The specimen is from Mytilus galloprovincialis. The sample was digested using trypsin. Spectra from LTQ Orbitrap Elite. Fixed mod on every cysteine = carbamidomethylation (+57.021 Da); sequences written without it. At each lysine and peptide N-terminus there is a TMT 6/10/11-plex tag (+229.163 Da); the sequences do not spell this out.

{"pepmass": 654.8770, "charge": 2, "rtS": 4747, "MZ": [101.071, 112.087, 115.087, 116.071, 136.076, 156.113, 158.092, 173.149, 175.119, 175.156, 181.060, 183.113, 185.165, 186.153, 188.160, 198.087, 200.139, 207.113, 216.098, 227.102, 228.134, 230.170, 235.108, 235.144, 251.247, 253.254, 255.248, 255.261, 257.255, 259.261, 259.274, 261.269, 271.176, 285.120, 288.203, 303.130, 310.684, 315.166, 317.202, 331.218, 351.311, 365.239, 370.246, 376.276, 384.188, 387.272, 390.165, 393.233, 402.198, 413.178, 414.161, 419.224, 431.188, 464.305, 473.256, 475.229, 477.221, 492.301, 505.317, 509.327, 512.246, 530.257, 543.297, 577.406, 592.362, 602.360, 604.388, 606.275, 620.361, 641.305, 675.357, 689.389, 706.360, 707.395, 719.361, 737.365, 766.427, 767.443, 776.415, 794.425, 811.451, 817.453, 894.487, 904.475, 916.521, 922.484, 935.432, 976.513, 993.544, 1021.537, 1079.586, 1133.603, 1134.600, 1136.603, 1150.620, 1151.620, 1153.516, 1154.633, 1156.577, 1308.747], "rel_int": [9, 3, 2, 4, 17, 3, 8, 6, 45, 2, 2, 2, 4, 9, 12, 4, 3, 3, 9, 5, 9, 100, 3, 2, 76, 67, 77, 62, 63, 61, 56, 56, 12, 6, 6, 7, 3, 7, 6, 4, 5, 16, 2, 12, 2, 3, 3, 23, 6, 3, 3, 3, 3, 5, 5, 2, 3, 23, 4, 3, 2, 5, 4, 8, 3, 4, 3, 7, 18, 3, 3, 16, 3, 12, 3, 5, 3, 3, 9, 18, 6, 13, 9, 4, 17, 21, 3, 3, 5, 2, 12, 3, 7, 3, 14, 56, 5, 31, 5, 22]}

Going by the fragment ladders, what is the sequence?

For precursor m/z 654.8770 and charge 2+: neutral mass 1307.739 Da.

y ladder, read from the C-terminal end, beginning with water plus a proton (19.018):
y1 175.119: +156.101 = R
y2 288.203: +113.084 = L/I
y3 387.272: +99.069 = V
y5 602.360: +215.088 = perhaps N + T, or Q + S (order unknown)
y6 689.389: +87.029 = S
y7 817.453: +128.064 = Q
y8 916.521: +99.068 = V
Between the last y ion and the whole peptide (MH+): 392.23 = Y with the terminal +229.16

The b series is read from the N-terminus and starts from a proton (1.007):
b1 393.233: +392.226 = Y with the terminal +229.16
b2 492.301: +99.068 = V
b3 620.361: +128.060 = Q
b4 707.395: +87.034 = S
b5 794.425: +87.030 = S
b6 922.484: +128.059 = Q
Going from the last b ion to the whole peptide (MH+ minus water): 368.25 = an unresolved gap

YVQSSQVIR, calculated mass 1307.740 Da, is the peptide that was matched. The ladders do not distinguish L from I.

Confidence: 99%
Annotated peaks: y1+ +R 175.119 | y2+ +I 288.203 | y3+ +V 387.272 | y5+ +SQ 602.360 | y6+ +S 689.389 | y7+ +Q 817.453 | y8+ +V 916.521 | b1+ +Y 393.233 | b2+ +V 492.301 | b3+ +Q 620.361 | b4+ +S 707.395 | b5+ +S 794.425 | b6+ +Q 922.484 | y1-NH3+ 158.092 | y2-NH3+ 271.176 | y3-NH3+ 370.246 | b5-H2O+ 776.415 | b6-H2O+ 904.475 | a1+ 365.239 | a2+ 464.305 | a3+ 592.362 | a5+ 766.427 | a6+ 894.487 | p+ 1308.747 | QSS-H2O internal 285.120 | QSS internal 303.130 | VQS internal 315.166 | VQSS internal 402.198 | QSSQ internal 431.188 | imm(Q) 101.071 | imm(R-NH3) 112.087 | imm(Y) 136.076 | intact tag 230.170